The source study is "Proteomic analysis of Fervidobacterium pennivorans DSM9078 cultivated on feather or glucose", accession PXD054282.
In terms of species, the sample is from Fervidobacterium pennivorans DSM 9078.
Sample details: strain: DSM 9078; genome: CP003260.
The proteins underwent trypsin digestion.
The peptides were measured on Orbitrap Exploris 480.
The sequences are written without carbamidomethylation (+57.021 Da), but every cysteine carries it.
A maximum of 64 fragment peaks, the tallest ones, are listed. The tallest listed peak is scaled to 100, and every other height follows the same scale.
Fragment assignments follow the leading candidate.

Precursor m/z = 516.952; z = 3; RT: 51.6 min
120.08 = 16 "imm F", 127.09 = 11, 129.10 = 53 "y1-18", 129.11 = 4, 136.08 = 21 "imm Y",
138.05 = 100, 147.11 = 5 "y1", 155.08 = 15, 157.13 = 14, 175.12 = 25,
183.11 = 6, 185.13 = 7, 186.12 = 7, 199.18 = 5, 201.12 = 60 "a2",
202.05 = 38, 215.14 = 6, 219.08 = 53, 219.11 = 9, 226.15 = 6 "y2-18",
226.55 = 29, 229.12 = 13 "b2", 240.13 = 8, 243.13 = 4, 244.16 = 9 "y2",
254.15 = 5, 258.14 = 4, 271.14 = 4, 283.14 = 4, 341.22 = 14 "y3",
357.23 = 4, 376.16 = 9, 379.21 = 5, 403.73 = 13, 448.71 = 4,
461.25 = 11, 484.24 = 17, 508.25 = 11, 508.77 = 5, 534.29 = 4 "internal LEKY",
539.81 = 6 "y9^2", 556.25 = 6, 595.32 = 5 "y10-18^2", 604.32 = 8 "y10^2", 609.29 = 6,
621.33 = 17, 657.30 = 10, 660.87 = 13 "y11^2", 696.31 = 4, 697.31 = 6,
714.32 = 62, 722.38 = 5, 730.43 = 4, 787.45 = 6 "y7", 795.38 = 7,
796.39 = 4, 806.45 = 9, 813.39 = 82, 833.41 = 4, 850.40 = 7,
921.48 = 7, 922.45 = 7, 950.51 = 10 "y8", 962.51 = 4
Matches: {"DLLEKYGFKNPPK": "99%"}
Share of listed intensity explained: 26%
Bond coverage: 8 of 12
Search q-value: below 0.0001
Protein: Carbohydrate ABC transporter substrate-binding protein, CUT1 family (Ferpe_0504, H9UAU9)
Residues: 145-157
Residues whose order the peaks leave open: D1-L2, G7-N10